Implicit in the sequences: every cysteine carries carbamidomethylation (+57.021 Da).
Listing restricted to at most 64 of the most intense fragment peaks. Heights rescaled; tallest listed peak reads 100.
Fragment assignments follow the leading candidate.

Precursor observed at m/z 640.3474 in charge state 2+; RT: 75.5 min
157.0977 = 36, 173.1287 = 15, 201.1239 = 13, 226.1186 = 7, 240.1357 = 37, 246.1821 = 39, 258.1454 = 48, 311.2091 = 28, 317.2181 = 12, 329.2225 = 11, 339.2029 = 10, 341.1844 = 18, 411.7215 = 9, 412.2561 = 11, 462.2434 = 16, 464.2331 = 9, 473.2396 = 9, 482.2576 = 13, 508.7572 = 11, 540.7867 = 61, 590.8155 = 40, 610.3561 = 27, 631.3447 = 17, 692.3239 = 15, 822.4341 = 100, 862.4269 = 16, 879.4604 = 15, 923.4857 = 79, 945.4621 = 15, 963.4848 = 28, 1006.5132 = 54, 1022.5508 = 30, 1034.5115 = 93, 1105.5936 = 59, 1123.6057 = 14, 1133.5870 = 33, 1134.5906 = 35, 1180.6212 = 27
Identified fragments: 246.1821 [y2 +VK] | 317.2181 [y3 +A] | 822.4341 [y8] | 411.7215 [y8^2] | 923.4857 [y9 +T] | 462.2434 [y9^2] | 1022.5508 [y10 +V] | 1123.6057 [y11 +T] | 1180.6212 [y12 +G] | 590.8155 [y12^2] | 157.0977 [b2 +VG] | 258.1454 [b3 +T] | 692.3239 [b7] | 862.4269 [b9 +VA] | 963.4848 [b10 +T] | 1034.5115 [b11 +A] | 1133.5870 [b12 +V] | 1105.5936 [y11-H2O] | 240.1357 [b3-H2O] | 339.2029 [b4-H2O] | 945.4621 [b10-H2O] | 631.3447 [prec-H2O^2] | 173.1287 [int(TV-CO)] | 201.1239 [int(TV)] | 1134.5906 [b12 13C]
Suggested sequence: VGTVTPDVATAVK plus a sodium ion in place of a proton (+21.982 Da), site not determined, 90%
Measured neutral mass: 1278.680 Da

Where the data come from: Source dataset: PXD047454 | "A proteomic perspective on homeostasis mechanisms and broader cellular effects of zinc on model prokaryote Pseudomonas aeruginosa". Taxonomy: Pseudomonas aeruginosa PAO1. Conditions of this sample: material: cells; medium: M9 minimal medium; time: 16 h (mid-log phase). Digest: trypsin. The instrument used was Q Exactive.